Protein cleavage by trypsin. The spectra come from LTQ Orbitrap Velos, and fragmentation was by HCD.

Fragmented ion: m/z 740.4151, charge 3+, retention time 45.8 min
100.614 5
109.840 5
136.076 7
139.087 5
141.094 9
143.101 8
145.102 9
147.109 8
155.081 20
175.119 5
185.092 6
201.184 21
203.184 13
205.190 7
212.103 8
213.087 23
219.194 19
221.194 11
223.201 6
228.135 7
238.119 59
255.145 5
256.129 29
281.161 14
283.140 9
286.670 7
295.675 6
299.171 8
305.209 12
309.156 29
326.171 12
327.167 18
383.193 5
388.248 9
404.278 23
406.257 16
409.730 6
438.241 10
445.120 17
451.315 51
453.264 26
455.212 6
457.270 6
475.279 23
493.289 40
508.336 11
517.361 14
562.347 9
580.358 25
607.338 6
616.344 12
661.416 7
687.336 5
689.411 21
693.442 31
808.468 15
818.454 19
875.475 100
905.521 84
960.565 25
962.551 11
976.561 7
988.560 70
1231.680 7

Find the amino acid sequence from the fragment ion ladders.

The 3+ precursor at m/z 740.4151 corresponds to a neutral mass of 2218.223 Da.

y series, read from the C-terminus, beginning at water plus a proton (19.018):
y1 451.315: +432.297 = K(+304.21)
y2 580.358: +129.043 = E
y3 693.442: +113.084 = L/I
y4 808.468: +115.026 = D
y5 905.521: +97.053 = P
y6 976.561: +71.040 = A
y? 1231.680: +255.119 = residues not identified by this step
Mass difference, last y ion to MH+: 987.55 = residues not identified by this step

b ladder (N-terminus first), start = proton (1.007):
b1 406.257: +405.250 = T with the terminal +304.21
b2 493.289: +87.032 = S
b4 689.411: +196.122 = a mass that would fit P + V
b5 818.454: +129.043 = E
b6 875.475: +57.021 = G
b7 988.560: +113.085 = L/I

Putting the steps together: (itraq8)-TS{196.122}EGL{255.119}APDLEK(itraq8). This is not a full sequence. Mass does not tell L from I, so L stands for either.

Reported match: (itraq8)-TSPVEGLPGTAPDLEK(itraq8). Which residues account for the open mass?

196.122: PV, 196.121 by calculation
255.119: PGT, 255.122 by calculation
The peptide's calculated mass is 2218.231 Da.

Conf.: 0.99
Fragment matches: 155.081 [internal-PG] | 185.092 [internal-SP] | 213.087 [internal-PD] | 238.119 [internal-PGT-H2O] | 256.129 [internal-PGT] | 305.209 [whole tag] | 326.171 [internal-PVE] | 327.167 [internal-PGTA] | 383.193 [internal-PVEG] | 406.257 [b1] | 451.315 [y1] | 453.264 [y5++] | 455.212 [internal-PDLE] | 475.279 [b2-H2O] | 493.289 [b2] | 562.347 [a3] | 580.358 [y2] | 607.338 [y9-H2O++] | 616.344 [y9++] | 661.416 [a4] | 689.411 [b4] | 693.442 [y3] | 808.468 [y4] | 818.454 [b5] | 875.475 [b6] | 905.521 [y5] | 960.565 [a7] | 976.561 [y6] | 988.560 [b7] | 1231.680 [y9]